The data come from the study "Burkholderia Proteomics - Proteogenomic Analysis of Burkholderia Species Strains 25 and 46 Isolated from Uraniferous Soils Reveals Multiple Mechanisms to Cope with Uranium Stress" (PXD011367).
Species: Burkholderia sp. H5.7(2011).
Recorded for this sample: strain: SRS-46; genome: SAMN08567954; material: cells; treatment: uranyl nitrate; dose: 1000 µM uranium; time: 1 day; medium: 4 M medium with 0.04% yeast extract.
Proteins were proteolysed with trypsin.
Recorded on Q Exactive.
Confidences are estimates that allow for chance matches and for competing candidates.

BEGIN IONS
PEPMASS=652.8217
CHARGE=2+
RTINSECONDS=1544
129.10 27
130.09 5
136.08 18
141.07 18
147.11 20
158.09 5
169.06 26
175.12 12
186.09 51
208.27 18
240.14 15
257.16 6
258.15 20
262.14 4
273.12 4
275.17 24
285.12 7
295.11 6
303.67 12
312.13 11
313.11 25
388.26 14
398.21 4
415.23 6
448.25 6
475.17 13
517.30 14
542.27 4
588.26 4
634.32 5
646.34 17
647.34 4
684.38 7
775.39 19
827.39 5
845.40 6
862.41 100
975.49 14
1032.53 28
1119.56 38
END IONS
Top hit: ANSGLSEEEIQK 99%
Molecular formula: C53H89N15O23
Precursor mass error: +2.5 ppm
Intensity explained: 76%
Cleavages seen: 10 of 11
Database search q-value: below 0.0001
From protein: Chaperone protein DnaK (dnaK, A0AB74D251)
Location: 504-515
Neutral mass: 1303.629 Da
Fragment annotation: [(147.11, "y1"), (275.17, "y2"), (388.26, "y3"), (517.30, "y4"), (646.34, "y5"), (775.39, "y6"), (862.41, "y7"), (975.49, "y8"), (1032.53, "y9"), (1119.56, "y10"), (186.09, "b2"), (273.12, "b3"), (129.10, "y1-H2O"), (130.09, "y1-NH3"), (257.16, "y2-H2O"), (258.15, "y2-NH3"), (845.40, "y7-NH3"), (169.06, "b2-NH3"), (312.13, "b4-H2O"), (313.11, "b4-NH3"), (158.09, "a2"), (475.17, "int SEEE")]